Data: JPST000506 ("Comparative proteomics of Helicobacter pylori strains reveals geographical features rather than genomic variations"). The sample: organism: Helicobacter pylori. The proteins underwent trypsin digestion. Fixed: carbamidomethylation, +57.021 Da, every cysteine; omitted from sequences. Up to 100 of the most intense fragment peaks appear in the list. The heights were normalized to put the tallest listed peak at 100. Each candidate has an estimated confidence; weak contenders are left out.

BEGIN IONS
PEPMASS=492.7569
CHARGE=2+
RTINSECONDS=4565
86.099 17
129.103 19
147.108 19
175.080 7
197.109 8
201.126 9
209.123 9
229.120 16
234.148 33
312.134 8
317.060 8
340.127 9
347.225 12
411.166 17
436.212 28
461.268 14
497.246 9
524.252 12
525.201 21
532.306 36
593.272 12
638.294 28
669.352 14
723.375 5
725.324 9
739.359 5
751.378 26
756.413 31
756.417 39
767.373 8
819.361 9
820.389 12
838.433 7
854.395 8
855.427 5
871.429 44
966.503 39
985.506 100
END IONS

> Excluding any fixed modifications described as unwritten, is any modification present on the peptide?
None to report.

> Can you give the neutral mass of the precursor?
That works out to 983.499 Da: (m/z − 1.00728) × 2.

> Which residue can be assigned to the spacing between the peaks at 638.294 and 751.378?
A residue mass of 113.084, that of leucine or isoleucine (L/I), matches the observed gap of 113.084.

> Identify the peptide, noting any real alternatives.
LDSHANLSK [99%]

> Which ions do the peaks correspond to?
86.099: immonium L/I | 129.103: y1-H2O | 201.126: a2 | 229.120: b2 | 234.148: y2 | 340.127: DSH internal | 347.225: y3 | 411.166: DSHA internal | 436.212: y8^2 | 461.268: y4 | 524.252: b5 | 532.306: y5 | 638.294: b6 | 739.359: y7-NH3 | 751.378: b7 | 756.413: y7 | 820.389: b8-H2O | 854.395: y8-NH3 | 871.429: y8